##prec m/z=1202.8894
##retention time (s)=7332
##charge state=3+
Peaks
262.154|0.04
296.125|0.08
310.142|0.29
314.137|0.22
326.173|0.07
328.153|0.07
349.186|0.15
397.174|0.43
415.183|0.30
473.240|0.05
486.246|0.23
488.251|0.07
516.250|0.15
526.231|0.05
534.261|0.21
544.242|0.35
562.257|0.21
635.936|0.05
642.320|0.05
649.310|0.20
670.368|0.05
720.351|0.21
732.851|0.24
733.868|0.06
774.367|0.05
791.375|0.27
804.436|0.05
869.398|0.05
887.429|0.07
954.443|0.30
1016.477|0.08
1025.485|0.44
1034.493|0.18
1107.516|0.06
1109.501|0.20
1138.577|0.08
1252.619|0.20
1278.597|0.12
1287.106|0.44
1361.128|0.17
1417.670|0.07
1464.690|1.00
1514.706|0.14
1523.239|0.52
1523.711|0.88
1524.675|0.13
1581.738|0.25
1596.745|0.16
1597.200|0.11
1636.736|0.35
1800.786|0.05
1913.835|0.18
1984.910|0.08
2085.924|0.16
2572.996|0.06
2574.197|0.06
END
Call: SPETFPDLFPVYQTANYGDPDNIAYAAYHSSR
Confidence: confident
Modified residues: none; Theoretical neutral mass: 3605.6375 Da; Matched intensity: 77%; Order not fixed by the main ion series: S1-E3, P6-L8, P10-Y12, N16-Y17, G18-D19, P20-D21, S31-R32
Annotation: 262.154 = y_2 | 349.186 = y_3 | 486.246 = y_4 | 649.310 = y_5 | 720.351 = y_6 | 791.375 = y_7 | 954.443 = y_8 | 1025.485 = y_9 | 1138.577 = y_10 | 1252.619 = y_11 | 1464.690 = y_13 | 732.851 = y_13^2 | 1636.736 = y_15 | 1913.835 = y_17 | 1984.910 = y_18 | 2085.924 = y_19 | 1107.516 = y_20^2 | 1287.106 = y_23^2 | 1523.239 = y_27^2 | 1596.745 = y_28^2 | 314.137 = b_3 | 415.183 = b_4 | 562.257 = b_5 | 887.429 = b_8 | 1034.493 = b_9 | 774.367 = y_7-NH3 | 1278.597 = y_23-NH3^2 | 1514.706 = y_27-NH3^2 | 296.125 = b_3-H2O | 397.174 = b_4-H2O | 544.242 = b_5-H2O | 869.398 = b_8-H2O | 1016.477 = b_9-H2O | 534.261 = a_5 | 310.142 = int. PET-H2O | 326.173 = int. PDL | 328.153 = int. PET | 488.251 = int. PVYQ

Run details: Digestion was done with trypsin. MS/MS acquired on Q Exactive.